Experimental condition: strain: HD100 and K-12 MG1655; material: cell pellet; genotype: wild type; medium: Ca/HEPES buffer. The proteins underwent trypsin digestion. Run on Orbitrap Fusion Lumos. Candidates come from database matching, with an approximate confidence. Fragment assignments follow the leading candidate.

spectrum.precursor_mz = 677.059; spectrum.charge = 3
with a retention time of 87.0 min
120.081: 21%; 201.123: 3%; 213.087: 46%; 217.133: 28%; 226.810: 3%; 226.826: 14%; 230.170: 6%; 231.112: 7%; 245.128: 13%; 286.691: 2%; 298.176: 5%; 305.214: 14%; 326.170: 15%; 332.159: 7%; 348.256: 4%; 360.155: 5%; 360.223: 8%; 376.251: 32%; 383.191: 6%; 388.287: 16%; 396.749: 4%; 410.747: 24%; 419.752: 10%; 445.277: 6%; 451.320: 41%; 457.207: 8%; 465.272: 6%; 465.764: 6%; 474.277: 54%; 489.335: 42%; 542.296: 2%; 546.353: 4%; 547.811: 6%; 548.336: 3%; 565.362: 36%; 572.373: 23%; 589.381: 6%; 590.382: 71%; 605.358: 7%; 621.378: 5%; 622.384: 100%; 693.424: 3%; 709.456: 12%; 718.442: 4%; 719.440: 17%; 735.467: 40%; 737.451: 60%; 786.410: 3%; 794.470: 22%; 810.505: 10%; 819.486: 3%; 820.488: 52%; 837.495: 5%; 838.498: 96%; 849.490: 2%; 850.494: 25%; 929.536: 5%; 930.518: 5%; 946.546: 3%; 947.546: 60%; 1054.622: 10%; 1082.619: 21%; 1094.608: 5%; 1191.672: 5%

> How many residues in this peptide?
13 residues in total.

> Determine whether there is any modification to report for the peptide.
Yes. What should be reported: a TMTpro tag on the N-terminus and a TMTpro tag on K13.

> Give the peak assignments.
{"y3": 622.384, "b5": 838.498, "b3": 590.382, "b4": 737.451, "y6": 947.546, "y6++": 474.277, "b5-H2O": 820.488, "int(PD)": 213.087, "b2": 489.335, "y1": 451.320, "y4": 735.467, "y2": 565.362, "b1": 376.251, "int(PF-CO)": 217.133, "y5": 850.494, "b3-H2O": 572.373, "imm. F": 120.081, "b7": 1082.619, "b4-H2O": 719.440, "int(PDL)": 326.170, "cleaved tag": 305.214, "int(PF)": 245.128, "a4": 709.456, "a5": 810.505, "a7": 1054.622, "int(PFPD)": 457.207, "y3-NH3": 605.358, "y6-NH3++": 465.764, "y6-H2O++": 465.272, "y7++": 547.811, "int(PDLG)": 383.191, "y8": 1191.672, "y6-NH3": 930.518, "int(FPD)": 360.155, "y7": 1094.608, "y6-H2O": 929.536, "a1": 348.256, "y4-NH3": 718.442, "y2-NH3": 548.336}

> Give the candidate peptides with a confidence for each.
[+304.2071]-ALTFTPFPDLGNK[+304.2071]
Confidence in the match: secure, 99%